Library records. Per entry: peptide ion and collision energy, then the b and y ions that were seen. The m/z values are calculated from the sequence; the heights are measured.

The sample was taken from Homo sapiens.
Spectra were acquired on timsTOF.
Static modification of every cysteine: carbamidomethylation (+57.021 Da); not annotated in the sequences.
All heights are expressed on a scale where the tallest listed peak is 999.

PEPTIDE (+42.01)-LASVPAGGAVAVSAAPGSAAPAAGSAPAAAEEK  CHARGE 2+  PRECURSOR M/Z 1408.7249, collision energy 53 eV
405.198 999 y3
547.272 243 y5
638.351 805 b7
695.372 666 b8
715.362 430 y7
766.409 305 b9
786.399 680 y8
865.478 513 b10
930.453 416 y10
936.515 423 b11
1035.583 500 b12
1122.615 312 b13
1169.580 236 y13
1193.652 284 b14
1240.617 201 y14
1264.690 631 b15
1311.654 187 y15
1552.760 229 y18
1576.833 340 b19
1623.797 402 y19
1647.870 562 b20

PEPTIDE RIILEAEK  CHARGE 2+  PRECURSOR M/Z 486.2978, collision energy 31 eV
270.192 207 b2
276.155 439 y2
347.193 251 y3
383.277 102 b3
476.235 315 y4
496.361 385 b4
589.319 293 y5
625.403 194 b5
696.440 999 b6
702.403 108 y6
815.487 315 y7
825.483 169 b7

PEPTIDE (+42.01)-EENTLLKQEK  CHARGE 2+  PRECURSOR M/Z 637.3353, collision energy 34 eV
276.155 396 y2
404.214 999 y3
415.146 241 b3
516.194 821 b4
629.278 695 b5
645.393 276 y5
758.477 293 y6
859.525 856 y7
1127.558 408 b9

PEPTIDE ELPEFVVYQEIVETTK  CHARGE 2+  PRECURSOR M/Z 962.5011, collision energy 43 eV
243.134 564 b2
349.208 999 y3
469.229 871 b4
478.251 549 y4
577.319 571 y5
616.298 599 b5
690.403 328 y6
715.366 371 b6
814.435 207 b7
819.446 549 y7
947.504 307 y8
977.498 278 b8
1105.556 435 b9
1110.568 521 y9
1209.636 442 y10
1234.599 250 b10
1308.705 400 y11
1455.773 549 y12

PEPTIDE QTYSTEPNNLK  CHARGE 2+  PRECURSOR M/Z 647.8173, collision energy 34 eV
230.114 56 b2
260.197 60 y2
374.240 160 y3
393.177 32 b3
480.209 21 b4
488.283 72 y4
581.257 27 b5
585.336 999 y5
710.299 28 b6
714.378 322 y6
807.352 41 b7
815.426 496 y7
902.458 106 y8
921.395 49 b8
1035.438 39 b9
1065.521 400 y9
1148.522 69 b10
1166.569 107 y10

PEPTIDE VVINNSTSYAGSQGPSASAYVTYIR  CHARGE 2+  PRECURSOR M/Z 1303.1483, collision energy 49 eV
451.266 616 y3
552.314 523 y4
651.382 915 y5
728.394 336 b7
814.446 999 y6
815.426 803 b8
972.515 318 y8
978.489 588 b9
1049.526 467 b10
1106.548 308 b11
1193.580 392 b12
1284.658 411 y12
1378.660 495 b14
1633.782 523 b17